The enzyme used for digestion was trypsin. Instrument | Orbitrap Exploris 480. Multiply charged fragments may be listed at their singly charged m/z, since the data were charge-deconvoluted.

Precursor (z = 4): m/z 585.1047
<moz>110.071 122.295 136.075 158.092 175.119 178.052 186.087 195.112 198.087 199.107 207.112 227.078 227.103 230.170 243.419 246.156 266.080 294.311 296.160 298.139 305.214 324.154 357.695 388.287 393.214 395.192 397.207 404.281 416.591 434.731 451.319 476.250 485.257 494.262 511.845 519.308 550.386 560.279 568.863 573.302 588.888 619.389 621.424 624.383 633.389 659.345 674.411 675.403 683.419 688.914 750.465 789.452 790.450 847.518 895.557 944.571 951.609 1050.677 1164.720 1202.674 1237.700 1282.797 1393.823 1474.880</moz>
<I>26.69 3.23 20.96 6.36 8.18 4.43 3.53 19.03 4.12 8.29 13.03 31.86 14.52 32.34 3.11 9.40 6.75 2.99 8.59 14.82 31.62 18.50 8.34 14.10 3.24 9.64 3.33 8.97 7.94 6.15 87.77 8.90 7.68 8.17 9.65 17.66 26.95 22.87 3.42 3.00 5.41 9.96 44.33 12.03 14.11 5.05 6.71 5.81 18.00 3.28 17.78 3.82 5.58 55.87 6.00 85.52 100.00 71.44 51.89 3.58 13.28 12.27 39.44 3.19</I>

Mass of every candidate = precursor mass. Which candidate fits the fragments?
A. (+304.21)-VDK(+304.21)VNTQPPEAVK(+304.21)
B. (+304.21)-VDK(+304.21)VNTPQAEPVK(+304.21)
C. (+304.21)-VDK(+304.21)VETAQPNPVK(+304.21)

Answer: A
Matched fragment ions of the b and y series: 13 for A, 9 for B and 6 for C.

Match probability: 0.99
Fragment assignments:
- 195.112: int(PP)
- 199.107: int(PE-CO)
- 227.103: int(PE)
- 298.139: int(PEA)
- 305.214: whole tag
- 324.154: int(PPE)
- 395.192: int(PPEA)
- 397.207: int(PEAV)
- 404.281: b1
- 451.319: y1
- 494.262: int(PPEAV)
- 519.308: b2
- 550.386: y2
- 621.424: y3
- 624.383: b6-H2O 2+
- 633.389: b6 2+
- 750.465: y4
- 847.518: y5
- 944.571: y6
- 951.609: b3
- 1050.677: b4
- 1164.720: b5
- 1393.823: b7